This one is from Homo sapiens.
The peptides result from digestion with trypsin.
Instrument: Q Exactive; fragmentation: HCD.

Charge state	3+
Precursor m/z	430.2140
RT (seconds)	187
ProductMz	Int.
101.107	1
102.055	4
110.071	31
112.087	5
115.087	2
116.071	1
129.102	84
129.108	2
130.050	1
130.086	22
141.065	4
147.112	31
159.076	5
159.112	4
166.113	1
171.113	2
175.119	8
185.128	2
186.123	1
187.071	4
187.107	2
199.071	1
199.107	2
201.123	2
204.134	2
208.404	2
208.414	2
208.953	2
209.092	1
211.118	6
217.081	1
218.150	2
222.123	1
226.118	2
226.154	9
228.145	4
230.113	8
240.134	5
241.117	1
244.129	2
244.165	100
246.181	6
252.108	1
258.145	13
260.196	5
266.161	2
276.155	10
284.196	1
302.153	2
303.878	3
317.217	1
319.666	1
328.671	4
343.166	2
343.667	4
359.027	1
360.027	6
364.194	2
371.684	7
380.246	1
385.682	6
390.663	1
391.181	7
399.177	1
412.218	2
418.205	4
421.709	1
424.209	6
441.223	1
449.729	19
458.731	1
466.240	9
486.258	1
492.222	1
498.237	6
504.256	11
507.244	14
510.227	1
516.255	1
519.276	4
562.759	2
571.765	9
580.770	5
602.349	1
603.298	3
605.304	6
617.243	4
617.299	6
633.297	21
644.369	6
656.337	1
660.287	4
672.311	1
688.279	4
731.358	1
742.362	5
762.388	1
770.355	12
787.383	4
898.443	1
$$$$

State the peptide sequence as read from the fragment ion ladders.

The precursor's neutral mass is 1287.620 Da, given m/z 430.2140 and charge 3+.

y series, C-terminal end first, starting from the mass of water plus a proton (19.018):
y1 147.112: +128.094 = K
y2 276.155: +129.043 = E
y3 391.181: +115.026 = perhaps D
y4 519.276: +128.095 = K
y5 656.337: +137.061 = H
The gap from the last y ion to the whole peptide (MH+) is 632.29, which corresponds to a gap that this step does not resolve

The b ions, taken from the N-terminus, build up from a proton (1.007):
b2 228.145: +227.138 = tentatively A + R, or L/I + N, or Q + V, order unknown
b4 504.256: +276.111 = tentatively E + F, order unknown
b5 633.297: +129.041 = E
b6 770.355: +137.058 = H
b7 898.443: +128.088 = K
From the last b ion to the whole peptide (MH+, less water): 372.17 = perhaps W + W

Partial sequence: (227.138 Da)(276.111 Da)EHK(115.026 Da)EK.

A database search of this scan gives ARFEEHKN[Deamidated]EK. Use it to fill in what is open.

227.138 Da is AR, whose residues add up to 227.138.
276.111 Da is FE, whose residues add up to 276.111.
115.026 Da is N[Deamidated], whose residues add up to 115.027.
Total: 1287.621 Da calculated, 1287.620 Da from the precursor.

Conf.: confident, 99%
Peak identities: {"101.107": "imm. K", "102.055": "imm. E", "110.071": "imm. H", "112.087": "imm. R-NH3", "129.102": "y_1-H2O", "130.086": "y_1-NH3", "147.112": "y_1", "211.118": "b_2-NH3", "228.145": "b_2", "258.145": "y_2-H2O", "276.155": "y_2", "319.666": "y_5-H2O++", "328.671": "y_5++", "385.682": "b_6++", "391.181": "y_3", "424.209": "precursor-H2O+++", "449.729": "b_7++", "498.237": "b_8-H2O++", "504.256": "b_4", "507.244": "b_8++", "510.227": "int(EHKN[Deamidated])", "519.276": "y_4", "562.759": "b_9-H2O++", "571.765": "b_9++", "605.304": "a_5", "633.297": "b_5", "656.337": "y_5", "742.362": "a_6", "770.355": "b_6", "898.443": "b_7"}